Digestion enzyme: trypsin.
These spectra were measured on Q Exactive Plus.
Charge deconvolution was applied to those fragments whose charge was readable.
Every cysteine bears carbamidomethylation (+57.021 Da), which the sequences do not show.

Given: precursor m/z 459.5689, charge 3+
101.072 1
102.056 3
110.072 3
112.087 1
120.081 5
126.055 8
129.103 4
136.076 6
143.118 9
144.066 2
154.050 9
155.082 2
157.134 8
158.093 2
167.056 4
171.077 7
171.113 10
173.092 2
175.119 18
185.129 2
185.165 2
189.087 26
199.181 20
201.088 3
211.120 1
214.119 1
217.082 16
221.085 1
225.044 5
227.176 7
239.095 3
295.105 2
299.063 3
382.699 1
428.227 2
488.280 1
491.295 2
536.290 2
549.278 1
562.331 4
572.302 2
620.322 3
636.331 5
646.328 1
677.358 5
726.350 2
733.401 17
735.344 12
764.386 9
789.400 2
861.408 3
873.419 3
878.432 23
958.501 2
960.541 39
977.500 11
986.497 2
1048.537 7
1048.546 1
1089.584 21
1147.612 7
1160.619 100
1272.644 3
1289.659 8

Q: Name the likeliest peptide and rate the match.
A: SEAEARPSNFIR
ID confidence: 99%
Competing matches: none found

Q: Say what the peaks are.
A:
102.056 → immonium E
112.087 → immonium R-NH3
120.081 → immonium F
158.093 → y1-NH3
173.092 → int EA-CO
175.119 → y1
189.087 → a2
201.088 → int EA
217.082 → b2
428.227 → int AEAR
536.290 → y9-H2O²⁺
572.302 → y10-NH3²⁺
636.331 → y11-H2O²⁺
733.401 → y6
960.541 → y8
1089.584 → y9
1160.619 → y10
1272.644 → y11-NH3
1289.659 → y11

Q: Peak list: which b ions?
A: b2.